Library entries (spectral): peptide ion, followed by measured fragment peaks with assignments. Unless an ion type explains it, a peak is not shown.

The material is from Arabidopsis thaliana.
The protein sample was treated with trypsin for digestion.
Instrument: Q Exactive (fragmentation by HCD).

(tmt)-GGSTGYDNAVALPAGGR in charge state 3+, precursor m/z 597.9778
158.092 (5)(y1-NH3) 169.097 (6)(PA internal) 171.112 (5)(AV internal) 175.119 (7)(y1) 229.130 (9)(y5^2)
230.170 (5)(whole tag) 360.200 (5)(y4) 440.224 (20)(y5-NH3) 457.251 (79)(y5) 570.335 (27)(y6)
641.372 (100)(y7) 740.441 (54)(y8) 752.375 (6)(b6) 811.480 (20)(y9) 867.401 (8)(b7)
925.525 (7)(y10)
Confidence: 99%

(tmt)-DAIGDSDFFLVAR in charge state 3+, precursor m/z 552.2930
120.081 (100)(imm(F)) 158.092 (4)(y1-NH3) 173.055 (8)(GD internal) 175.119 (21)(y1) 203.066 (6)(DS internal)
229.129 (11)(y2-NH3) 233.164 (7)(FL-CO internal) 246.156 (14)(y2) 261.160 (7)(FL internal) 267.148 (8)(FF-CO internal)
295.143 (5)(FF internal) 328.198 (6)(y3-NH3) 388.238 (7)(a2) 416.234 (43)(b2) 458.308 (66)(y4)
501.323 (8)(a3) 529.318 (43)(b3) 586.340 (20)(b4) 588.354 (4)(y5-NH3) 605.376 (68)(y5)
701.366 (43)(b5) 752.445 (28)(y6) 770.393 (4)(b6-H2O) 788.396 (7)(b6) 867.471 (11)(y7)
885.412 (11)(b7-H2O) 903.425 (95)(b7) 954.508 (5)(y8) 1022.495 (4)(a8) 1032.481 (3)(b8-H2O)
1050.493 (17)(b8)
Confidence: 99%

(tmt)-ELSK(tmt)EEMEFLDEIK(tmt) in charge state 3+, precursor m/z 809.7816
230.170 (79)(whole tag) 331.218 (10)(a1) 359.211 (29)(b1) 376.275 (68)(y1) 458.796 (9)(b4^2)
472.294 (13)(b2) 489.360 (39)(y2) 523.318 (20)(b5^2) 559.327 (9)(b3) 587.840 (58)(b6^2)
600.394 (9)(y3-H2O) 618.403 (72)(y3) 653.360 (30)(b7^2) 717.882 (100)(b8^2) 733.429 (61)(y4)
791.416 (73)(b9^2) 803.777 (29)(prec-H2O^3) 846.513 (39)(y5) 847.959 (31)(b10^2) 905.471 (90)(b11^2)
969.994 (57)(b12^2) 978.515 (11)(y12^2) 993.579 (34)(y6) 1026.535 (17)(b13^2) 1035.069 (19)(y13^2)
1253.664 (14)(y8)
Confidence: 99%

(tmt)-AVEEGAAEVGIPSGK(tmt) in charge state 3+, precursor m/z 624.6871
201.087 (7)(AE internal) 230.170 (21)(whole tag) 309.194 (19)(y4^2) 376.275 (6)(y1) 400.274 (3)(b2)
433.296 (13)(y2) 520.328 (23)(y3) 529.318 (5)(b3) 617.381 (100)(y4) 658.361 (6)(b4)
715.382 (18)(b5) 758.422 (3)(a6) 768.409 (3)(b6-H2O) 786.418 (32)(b6) 857.456 (23)(b7)
958.507 (3)(a8) 986.499 (38)(b8) 1085.566 (6)(b9) 1142.587 (30)(b10)
Confidence: 99%

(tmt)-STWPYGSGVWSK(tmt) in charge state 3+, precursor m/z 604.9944
159.091 (37)(imm(W)) 230.170 (17)(whole tag) 233.128 (8)(PY-CO internal) 261.123 (4)(PY internal) 316.683 (20)(y3-NH3^2)
318.143 (6)(PYG internal) 376.275 (41)(y1) 418.248 (20)(b2) 463.307 (87)(y2) 576.333 (14)(a3)
586.319 (6)(b3-H2O) 649.386 (100)(y3) 748.456 (5)(y4) 805.474 (9)(y5) 836.445 (6)(a5)
864.445 (16)(b5) 892.501 (5)(y6) 921.467 (8)(b6) 949.529 (9)(y7) 1008.499 (10)(b7)
1047.506 (6)(b8-H2O) 1065.519 (45)(b8) 1136.590 (7)(a9) 1164.588 (12)(b9)
Confidence: 99%

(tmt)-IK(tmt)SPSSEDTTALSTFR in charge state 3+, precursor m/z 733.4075
175.119 (35)(y1) 230.170 (64)(whole tag) 315.258 (16)(a1) 343.255 (21)(b1) 394.275 (31)(b3^2)
486.316 (16)(b5^2) 594.355 (14)(b7^2) 651.867 (100)(b8^2) 693.384 (19)(b9-H2O^2) 694.383 (21)(y6)
727.402 (37)(prec-H2O^3) 743.911 (28)(b10-H2O^2) 752.912 (35)(b10^2) 788.436 (47)(b11^2) 795.435 (18)(y7)
896.482 (58)(y8) 928.481 (35)(y15^2) 1011.513 (29)(y9) 1411.666 (24)(y13)
Confidence: 99%